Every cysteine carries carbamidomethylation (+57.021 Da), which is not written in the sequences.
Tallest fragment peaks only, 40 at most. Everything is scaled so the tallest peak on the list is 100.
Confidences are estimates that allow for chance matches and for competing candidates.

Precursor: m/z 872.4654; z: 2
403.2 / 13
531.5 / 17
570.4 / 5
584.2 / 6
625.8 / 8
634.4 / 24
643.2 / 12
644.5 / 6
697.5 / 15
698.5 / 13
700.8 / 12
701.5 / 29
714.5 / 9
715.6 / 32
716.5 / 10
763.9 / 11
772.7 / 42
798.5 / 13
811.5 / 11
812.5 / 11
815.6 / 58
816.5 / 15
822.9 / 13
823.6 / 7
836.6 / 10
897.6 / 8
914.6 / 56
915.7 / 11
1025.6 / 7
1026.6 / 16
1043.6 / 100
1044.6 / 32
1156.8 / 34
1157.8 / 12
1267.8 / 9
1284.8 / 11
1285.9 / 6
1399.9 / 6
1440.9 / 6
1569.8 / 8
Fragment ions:
m/z 1043.6: y9 or b10
m/z 815.6: y7
m/z 914.6: y8
m/z 772.7: y14++
m/z 1156.8: y10
m/z 701.5: y6 or b7
m/z 531.5: y4
m/z 1026.6: y9-NH3 or b10-NH3
m/z 816.5: y7 isotope
m/z 403.2: y3
m/z 798.5: y7-NH3
m/z 822.9: y15++
m/z 1157.8: y10 isotope
m/z 643.2: y11++
m/z 700.8: y12++
m/z 812.5: b8-H2O
m/z 915.7: y8 isotope
m/z 1284.8: y11
m/z 1267.8: y11-NH3
m/z 897.6: y8-NH3
m/z 1569.8: b15
m/z 644.5: y5
m/z 1440.9: b14
m/z 1285.9: y11 isotope
m/z 1399.9: y12
m/z 570.4: b6-H2O
Top hit: VTGSDQIEVNGLKVER
P(correct): 99%
PTMs: none; Chemical formula: C73H126N22O27; Theoretical neutral mass: 1742.9163 Da; Bond coverage: 12 of 15; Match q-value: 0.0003; Protein match: Ribosomal large subunit pseudouridine synthase B (rluB, P35159); Protein positions: 42-57; Taxon: Bacillus subtilis

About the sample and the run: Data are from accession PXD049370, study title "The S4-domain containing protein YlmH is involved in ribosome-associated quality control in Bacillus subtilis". Material from Bacillus subtilis subsp. subtilis str. 168 was analysed. Digested with trypsin. Instrument of acquisition: Q Exactive Plus. Low-resolution MS/MS; allow 0.5 m/z on fragment masses.